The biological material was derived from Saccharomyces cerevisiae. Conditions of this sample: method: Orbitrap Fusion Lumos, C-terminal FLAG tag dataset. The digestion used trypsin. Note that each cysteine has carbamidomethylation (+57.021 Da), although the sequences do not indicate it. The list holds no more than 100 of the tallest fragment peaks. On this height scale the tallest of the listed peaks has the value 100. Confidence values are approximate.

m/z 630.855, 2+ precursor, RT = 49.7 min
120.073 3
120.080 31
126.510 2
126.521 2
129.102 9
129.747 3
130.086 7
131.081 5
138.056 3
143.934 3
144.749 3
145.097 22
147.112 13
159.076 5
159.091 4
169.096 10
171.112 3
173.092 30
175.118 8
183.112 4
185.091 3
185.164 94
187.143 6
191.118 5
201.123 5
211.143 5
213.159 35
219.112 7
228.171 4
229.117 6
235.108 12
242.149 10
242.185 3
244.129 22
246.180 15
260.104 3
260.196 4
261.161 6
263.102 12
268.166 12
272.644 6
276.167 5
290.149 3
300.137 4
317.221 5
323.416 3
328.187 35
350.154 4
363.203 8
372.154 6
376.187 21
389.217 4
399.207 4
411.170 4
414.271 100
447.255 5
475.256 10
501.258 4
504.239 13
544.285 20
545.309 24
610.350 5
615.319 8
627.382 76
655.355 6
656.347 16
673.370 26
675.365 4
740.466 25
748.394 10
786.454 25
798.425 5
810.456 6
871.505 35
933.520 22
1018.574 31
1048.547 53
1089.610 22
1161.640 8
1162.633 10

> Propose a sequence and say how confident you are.
1) VLDFLQMPAVK: confident, 99%

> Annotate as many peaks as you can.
{"120.08": "imm(F)", "129.10": "y1-18", "130.09": "y1-17", "147.11": "y1", "169.10": "int(PA)", "171.11": "int(AV)", "185.16": "a2", "201.12": "int(LD-28)", "213.16": "b2", "228.17": "y2-18", "229.12": "int(LD)", "235.11": "int(DF-28)", "242.15": "int(LQ)", "246.18": "y2", "260.10": "int(QM)", "261.16": "int(FL)", "263.10": "int(DF)", "268.17": "int(PAV)", "300.14": "int(MPA)", "317.22": "y3", "328.19": "b3", "376.19": "int(LDF)", "389.22": "int(FLQ)", "399.21": "int(MPAV)", "414.27": "y4", "475.26": "b4", "545.31": "y5", "656.35": "y6-17", "673.37": "y6", "786.45": "y7", "933.52": "y8", "1048.55": "y9", "1161.64": "y10", "1162.63": "y10 13C"}